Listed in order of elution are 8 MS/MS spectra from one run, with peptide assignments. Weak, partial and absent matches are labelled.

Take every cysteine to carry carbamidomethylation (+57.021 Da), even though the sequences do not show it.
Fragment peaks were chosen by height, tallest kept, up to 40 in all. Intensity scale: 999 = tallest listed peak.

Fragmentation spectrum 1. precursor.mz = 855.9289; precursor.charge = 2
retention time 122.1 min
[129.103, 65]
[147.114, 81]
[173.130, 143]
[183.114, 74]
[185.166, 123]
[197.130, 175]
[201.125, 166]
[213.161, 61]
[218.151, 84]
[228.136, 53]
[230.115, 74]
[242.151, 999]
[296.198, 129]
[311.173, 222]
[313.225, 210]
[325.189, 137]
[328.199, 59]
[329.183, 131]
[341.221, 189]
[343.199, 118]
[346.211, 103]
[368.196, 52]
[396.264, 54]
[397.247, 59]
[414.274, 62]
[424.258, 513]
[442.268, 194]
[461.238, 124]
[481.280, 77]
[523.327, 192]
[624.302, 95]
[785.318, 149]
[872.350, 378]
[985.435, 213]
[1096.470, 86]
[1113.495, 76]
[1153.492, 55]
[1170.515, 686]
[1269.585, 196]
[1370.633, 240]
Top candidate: GALVTVGQLSCYDQ(+0.98)AK, 95%
Precursor mass error: +8.1 ppm | Bonds covered: 10 of 15 | Precursor neutral mass: 1709.843 Da
Fragment assignments:
[129.103, 65] y(1)-H2O
[147.114, 81] y(1)
[173.130, 143] unknown
[183.114, 74] unknown
[185.166, 123] internal-LV-CO
[197.130, 175] unknown
[201.125, 166] y(2)-NH3
[213.161, 61] internal-LV
[218.151, 84] y(2)
[228.136, 53] unknown
[230.115, 74] unknown
[242.151, 999] b(3)
[296.198, 129] unknown
[311.173, 222] unknown
[313.225, 210] a(4)
[325.189, 137] unknown
[328.199, 59] unknown
[329.183, 131] y(3)-H2O
[341.221, 189] b(4)
[343.199, 118] unknown
[346.211, 103] unknown
[368.196, 52] unknown
[396.264, 54] unknown
[397.247, 59] unknown
[414.274, 62] a(5)
[424.258, 513] b(5)-H2O
[442.268, 194] b(5)
[461.238, 124] unknown
[481.280, 77] unknown
[523.327, 192] b(6)-H2O
[624.302, 95] unknown
[785.318, 149] y(6)
[872.350, 378] y(7)
[985.435, 213] y(8)
[1096.470, 86] y(9)-NH3
[1113.495, 76] y(9)
[1153.492, 55] y(10)-NH3
[1170.515, 686] y(10)
[1269.585, 196] y(11)
[1370.633, 240] y(12)

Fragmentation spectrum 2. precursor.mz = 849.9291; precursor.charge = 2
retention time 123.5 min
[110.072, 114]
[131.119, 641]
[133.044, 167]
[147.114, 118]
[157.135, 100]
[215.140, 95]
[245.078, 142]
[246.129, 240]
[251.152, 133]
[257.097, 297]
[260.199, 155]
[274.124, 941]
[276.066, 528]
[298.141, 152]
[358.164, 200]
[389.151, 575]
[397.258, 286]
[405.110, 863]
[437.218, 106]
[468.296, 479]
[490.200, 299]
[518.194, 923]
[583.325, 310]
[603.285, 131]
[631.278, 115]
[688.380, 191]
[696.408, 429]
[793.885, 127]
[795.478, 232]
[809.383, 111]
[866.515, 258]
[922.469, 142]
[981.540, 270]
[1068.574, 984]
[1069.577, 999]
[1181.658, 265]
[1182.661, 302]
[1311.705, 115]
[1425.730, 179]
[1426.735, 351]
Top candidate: ICDQ(+0.98)ISDAVLDAHLK, 99%
Precursor mass error: +8.4 ppm | Bonds covered: 13 of 14 | Precursor neutral mass: 1697.844 Da
Fragment assignments:
[110.072, 114] imm H
[131.119, 641] unknown
[133.044, 167] imm C(cam)
[147.114, 118] y(1)
[157.135, 100] unknown
[215.140, 95] unknown
[245.078, 142] internal-DQ(+0.98)
[246.129, 240] a(2)
[251.152, 133] internal-HL
[257.097, 297] unknown
[260.199, 155] y(2)
[274.124, 941] b(2)
[276.066, 528] internal-CD
[298.141, 152] unknown
[358.164, 200] internal-DQ(+0.98)I
[389.151, 575] b(3)
[397.258, 286] y(3)
[405.110, 863] internal-CDQ(+0.98)
[437.218, 106] internal-LDAH
[468.296, 479] y(4)
[490.200, 299] a(4)
[518.194, 923] b(4)
[583.325, 310] y(5)
[603.285, 131] a(5)
[631.278, 115] b(5)
[688.380, 191] unknown
[696.408, 429] y(6)
[793.885, 127] unknown
[795.478, 232] y(7)
[809.383, 111] unknown
[866.515, 258] y(8)
[922.469, 142] unknown
[981.540, 270] y(9)
[1068.574, 984] y(10)
[1069.577, 999] y(10) isotope
[1181.658, 265] y(11)
[1182.661, 302] y(11) isotope
[1311.705, 115] unknown
[1425.730, 179] y(13)
[1426.735, 351] unknown

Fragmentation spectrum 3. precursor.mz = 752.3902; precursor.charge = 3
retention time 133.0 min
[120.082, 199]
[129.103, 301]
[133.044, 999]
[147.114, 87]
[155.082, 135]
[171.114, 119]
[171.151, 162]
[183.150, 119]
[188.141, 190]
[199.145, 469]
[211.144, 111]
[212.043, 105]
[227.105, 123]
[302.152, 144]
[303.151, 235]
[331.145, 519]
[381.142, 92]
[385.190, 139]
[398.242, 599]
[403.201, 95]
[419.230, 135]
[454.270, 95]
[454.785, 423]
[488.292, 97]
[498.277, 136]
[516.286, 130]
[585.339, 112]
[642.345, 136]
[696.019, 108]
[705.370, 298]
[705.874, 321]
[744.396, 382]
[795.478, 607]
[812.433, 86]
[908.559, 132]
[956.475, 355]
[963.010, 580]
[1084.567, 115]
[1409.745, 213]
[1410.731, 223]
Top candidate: LGCPGFTLPEVKPN(+0.98)PVEGGASK, 90%
Precursor mass error: +8.2 ppm | Bonds covered: 9 of 21 | Precursor neutral mass: 2254.149 Da
Fragment assignments:
[120.082, 199] imm F
[129.103, 301] y(1)-H2O
[133.044, 999] imm C(cam)
[147.114, 87] y(1)
[155.082, 135] unknown
[171.114, 119] b(2)
[171.151, 162] unknown
[183.150, 119] unknown
[188.141, 190] unknown
[199.145, 469] unknown
[211.144, 111] unknown
[212.043, 105] unknown
[227.105, 123] unknown
[302.152, 144] internal-PGF
[303.151, 235] a(3)
[331.145, 519] b(3)
[381.142, 92] unknown
[385.190, 139] unknown
[398.242, 599] unknown
[403.201, 95] internal-PGFT
[419.230, 135] y(5)
[454.270, 95] internal-PEVK
[454.785, 423] unknown
[488.292, 97] unknown
[498.277, 136] unknown
[516.286, 130] internal-PGFTL
[585.339, 112] unknown
[642.345, 136] y(19) 3+
[696.019, 108] unknown
[705.370, 298] y(14) 2+
[705.874, 321] y(14) 2+ isotope
[744.396, 382] y(8)
[795.478, 607] unknown
[812.433, 86] y(16) 2+
[908.559, 132] unknown
[956.475, 355] y(10)
[963.010, 580] y(19) 2+
[1084.567, 115] y(11)
[1409.745, 213] y(14)
[1410.731, 223] unknown

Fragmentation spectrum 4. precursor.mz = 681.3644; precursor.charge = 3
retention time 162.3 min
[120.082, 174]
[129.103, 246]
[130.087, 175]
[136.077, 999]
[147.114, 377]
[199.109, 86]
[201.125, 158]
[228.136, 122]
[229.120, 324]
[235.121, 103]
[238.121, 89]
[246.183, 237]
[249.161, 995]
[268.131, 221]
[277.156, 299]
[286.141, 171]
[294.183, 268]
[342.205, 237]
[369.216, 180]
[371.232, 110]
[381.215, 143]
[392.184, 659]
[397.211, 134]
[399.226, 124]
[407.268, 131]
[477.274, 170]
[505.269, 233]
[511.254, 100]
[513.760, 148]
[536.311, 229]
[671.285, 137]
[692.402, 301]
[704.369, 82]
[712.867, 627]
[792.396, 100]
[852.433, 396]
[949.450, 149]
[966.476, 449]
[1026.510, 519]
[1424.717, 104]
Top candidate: YIDLIPTSLPHAVTCDVK, 90%
Precursor mass error: +7.8 ppm | Bonds covered: 8 of 17 | Precursor neutral mass: 2041.071 Da
Fragment assignments:
[120.082, 174] unknown
[129.103, 246] y(1)-H2O
[130.087, 175] y(1)-NH3
[136.077, 999] imm Y
[147.114, 377] y(1)
[199.109, 86] internal-PT
[201.125, 158] internal-SL
[228.136, 122] unknown
[229.120, 324] internal-ID
[235.121, 103] internal-PH
[238.121, 89] unknown
[246.183, 237] y(2)
[249.161, 995] a(2)
[268.131, 221] internal-PTS-H2O
[277.156, 299] b(2)
[286.141, 171] internal-PTS
[294.183, 268] unknown
[342.205, 237] internal-IDL
[369.216, 180] unknown
[371.232, 110] unknown
[381.215, 143] unknown
[392.184, 659] b(3)
[397.211, 134] unknown
[399.226, 124] internal-IPTS
[407.268, 131] unknown
[477.274, 170] a(4)
[505.269, 233] b(4)
[511.254, 100] unknown
[513.760, 148] y(9) 2+
[536.311, 229] unknown
[671.285, 137] unknown
[692.402, 301] unknown
[704.369, 82] unknown
[712.867, 627] y(13) 2+
[792.396, 100] y(7)
[852.433, 396] unknown
[949.450, 149] unknown
[966.476, 449] unknown
[1026.510, 519] y(9)
[1424.717, 104] y(13)

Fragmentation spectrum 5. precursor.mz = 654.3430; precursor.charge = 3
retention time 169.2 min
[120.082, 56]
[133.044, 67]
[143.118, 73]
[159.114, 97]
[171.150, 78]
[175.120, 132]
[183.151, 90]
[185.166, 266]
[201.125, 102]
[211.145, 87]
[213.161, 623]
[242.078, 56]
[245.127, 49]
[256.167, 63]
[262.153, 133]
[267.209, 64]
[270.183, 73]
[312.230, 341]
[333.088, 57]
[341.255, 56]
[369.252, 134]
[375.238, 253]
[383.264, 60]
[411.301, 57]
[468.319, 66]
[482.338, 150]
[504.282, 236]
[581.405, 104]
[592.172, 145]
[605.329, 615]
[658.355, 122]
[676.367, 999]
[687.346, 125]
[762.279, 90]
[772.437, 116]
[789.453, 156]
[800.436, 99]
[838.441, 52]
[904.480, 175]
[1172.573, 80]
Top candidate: VLVVGLGN(+0.98)SGCDIATELSR, 99%
Precursor mass error: +6.9 ppm | Bonds covered: 13 of 18 | Precursor neutral mass: 1960.007 Da
Fragment assignments:
[120.082, 56] unknown
[133.044, 67] imm C(cam)
[143.118, 73] unknown
[159.114, 97] unknown
[171.150, 78] unknown
[175.120, 132] y(1)
[183.151, 90] unknown
[185.166, 266] a(2)
[201.125, 102] internal-LS
[211.145, 87] unknown
[213.161, 623] b(2)
[242.078, 56] unknown
[245.127, 49] y(2)-NH3
[256.167, 63] internal-VVG
[262.153, 133] y(2)
[267.209, 64] unknown
[270.183, 73] internal-VGL
[312.230, 341] b(3)
[333.088, 57] internal-GCD
[341.255, 56] unknown
[369.252, 134] internal-LVVG
[375.238, 253] y(3)
[383.264, 60] unknown
[411.301, 57] b(4)
[468.319, 66] b(5)
[482.338, 150] unknown
[504.282, 236] y(4)
[581.405, 104] b(6)
[592.172, 145] unknown
[605.329, 615] y(5)
[658.355, 122] y(6)-H2O
[676.367, 999] y(6)
[687.346, 125] unknown
[762.279, 90] unknown
[772.437, 116] unknown
[789.453, 156] y(7)
[800.436, 99] unknown
[838.441, 52] unknown
[904.480, 175] y(8)
[1172.573, 80] b(12)

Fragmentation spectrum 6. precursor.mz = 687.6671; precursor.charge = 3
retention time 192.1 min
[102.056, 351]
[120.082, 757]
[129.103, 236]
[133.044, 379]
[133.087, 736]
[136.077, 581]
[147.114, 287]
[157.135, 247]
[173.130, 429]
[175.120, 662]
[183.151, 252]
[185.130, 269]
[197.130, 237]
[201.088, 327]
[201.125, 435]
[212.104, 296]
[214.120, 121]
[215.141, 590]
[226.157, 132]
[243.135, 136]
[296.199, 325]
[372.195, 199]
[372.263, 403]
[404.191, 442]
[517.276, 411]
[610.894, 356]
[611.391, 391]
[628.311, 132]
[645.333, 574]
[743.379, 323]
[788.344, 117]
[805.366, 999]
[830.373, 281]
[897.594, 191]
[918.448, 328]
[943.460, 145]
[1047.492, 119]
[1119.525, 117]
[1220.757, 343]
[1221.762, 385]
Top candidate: EIGPNDGFLAQ(+0.98)LCQLNDR, 98%
Precursor mass error: +7.8 ppm | Bonds covered: 10 of 17 | Precursor neutral mass: 2059.979 Da
Fragment assignments:
[102.056, 351] a(1)
[120.082, 757] imm F
[129.103, 236] unknown
[133.044, 379] imm C(cam)
[133.087, 736] unknown
[136.077, 581] unknown
[147.114, 287] unknown
[157.135, 247] internal-LA-CO
[173.130, 429] unknown
[175.120, 662] y(1)
[183.151, 252] unknown
[185.130, 269] internal-LA
[197.130, 237] unknown
[201.088, 327] internal-AQ(+0.98)
[201.125, 435] unknown
[212.104, 296] internal-PN
[214.120, 121] unknown
[215.141, 590] a(2)
[226.157, 132] unknown
[243.135, 136] b(2)
[296.199, 325] unknown
[372.195, 199] unknown
[372.263, 403] unknown
[404.191, 442] y(3)
[517.276, 411] y(4)
[610.894, 356] unknown
[611.391, 391] unknown
[628.311, 132] y(5)-NH3
[645.333, 574] y(5)
[743.379, 323] unknown
[788.344, 117] y(6)-NH3
[805.366, 999] y(6)
[830.373, 281] b(8)
[897.594, 191] unknown
[918.448, 328] y(7)
[943.460, 145] b(9)
[1047.492, 119] y(8)
[1119.525, 117] unknown
[1220.757, 343] unknown
[1221.762, 385] unknown

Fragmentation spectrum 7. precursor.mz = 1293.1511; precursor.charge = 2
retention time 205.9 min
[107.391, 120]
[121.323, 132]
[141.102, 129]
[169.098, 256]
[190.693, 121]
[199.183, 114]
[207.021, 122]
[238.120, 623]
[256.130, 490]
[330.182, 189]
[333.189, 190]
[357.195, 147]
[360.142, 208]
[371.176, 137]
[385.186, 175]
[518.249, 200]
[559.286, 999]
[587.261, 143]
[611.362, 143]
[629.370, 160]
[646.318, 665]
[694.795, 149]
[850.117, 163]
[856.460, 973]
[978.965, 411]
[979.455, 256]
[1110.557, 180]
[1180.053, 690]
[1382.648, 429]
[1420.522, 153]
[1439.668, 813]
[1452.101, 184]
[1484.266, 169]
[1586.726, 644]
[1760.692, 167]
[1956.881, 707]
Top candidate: LLPASFPCIFGPGENQ(+0.98)PLSPEASR, 55%; or LLPASFPCIFGPGEN(+0.98)QPLSPEASR, 35%
Precursor neutral mass: 2584.288 Da
Fragment assignments (first sequence):
[107.391, 120] unknown
[121.323, 132] unknown
[141.102, 129] internal-PA-CO
[169.098, 256] internal-PA
[190.693, 121] unknown
[199.183, 114] a(2)
[207.021, 122] unknown
[238.120, 623] internal-PAS-H2O
[256.130, 490] internal-PAS
[330.182, 189] unknown
[333.189, 190] y(3)
[357.195, 147] unknown
[360.142, 208] unknown
[371.176, 137] internal-PCI
[385.186, 175] unknown
[518.249, 200] unknown
[559.286, 999] y(5)
[587.261, 143] unknown
[611.362, 143] b(6)-H2O
[629.370, 160] b(6)
[646.318, 665] y(6)
[694.795, 149] unknown
[850.117, 163] unknown
[856.460, 973] y(8)
[978.965, 411] y(18) 2+
[979.455, 256] unknown
[1110.557, 180] unknown
[1180.053, 690] y(22) 2+
[1382.648, 429] y(13)
[1420.522, 153] unknown
[1439.668, 813] y(14)
[1452.101, 184] unknown
[1484.266, 169] unknown
[1586.726, 644] y(15)
[1760.692, 167] unknown
[1956.881, 707] y(18)

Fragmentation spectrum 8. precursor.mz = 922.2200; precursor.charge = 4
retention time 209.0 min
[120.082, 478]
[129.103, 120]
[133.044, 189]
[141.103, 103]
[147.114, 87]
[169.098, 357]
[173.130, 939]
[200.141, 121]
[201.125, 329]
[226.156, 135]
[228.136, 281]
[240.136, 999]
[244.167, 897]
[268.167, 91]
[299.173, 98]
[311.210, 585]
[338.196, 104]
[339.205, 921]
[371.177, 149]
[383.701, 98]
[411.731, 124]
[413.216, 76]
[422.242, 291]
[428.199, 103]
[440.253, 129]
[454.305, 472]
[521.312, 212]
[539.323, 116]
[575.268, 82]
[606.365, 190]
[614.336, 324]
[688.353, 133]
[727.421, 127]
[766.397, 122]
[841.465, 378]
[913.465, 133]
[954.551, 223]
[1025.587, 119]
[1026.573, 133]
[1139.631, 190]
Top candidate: TVPAAVPGICFLSGGM(+15.99)SEEDATLNLNAINLCPLPK, 90%
Precursor mass error: +8.3 ppm | Bonds covered: 12 of 34 | Precursor neutral mass: 3684.851 Da
Fragment assignments:
[120.082, 478] imm F
[129.103, 120] y(1)-H2O
[133.044, 189] imm C(cam)
[141.103, 103] internal-PA-CO
[147.114, 87] y(1)
[169.098, 357] internal-PA
[173.130, 939] a(2)
[200.141, 121] internal-LN-CO
[201.125, 329] b(2)
[226.156, 135] y(2)-H2O
[228.136, 281] internal-LN
[240.136, 999] internal-PAA
[244.167, 897] y(2)
[268.167, 91] internal-VPA
[299.173, 98] internal-LNA
[311.210, 585] unknown
[338.196, 104] unknown
[339.205, 921] internal-VPAA
[371.177, 149] internal-LCP
[383.701, 98] unknown
[411.731, 124] unknown
[413.216, 76] internal-NLNA
[422.242, 291] b(5)-H2O
[428.199, 103] internal-PGIC
[440.253, 129] b(5)
[454.305, 472] y(4)
[521.312, 212] b(6)-H2O
[539.323, 116] b(6)
[575.268, 82] internal-PGICF
[606.365, 190] unknown
[614.336, 324] y(5)
[688.353, 133] internal-PGICFL
[727.421, 127] y(6)
[766.397, 122] unknown
[841.465, 378] y(7)
[913.465, 133] unknown
[954.551, 223] y(8)
[1025.587, 119] y(9)
[1026.573, 133] unknown
[1139.631, 190] y(10)

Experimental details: The sample is from Homo sapiens. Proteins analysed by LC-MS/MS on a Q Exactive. Sample conditions: method: Q Exactive, LC-MS/MS. The sample was digested using trypsin. Fragmentation by HCD.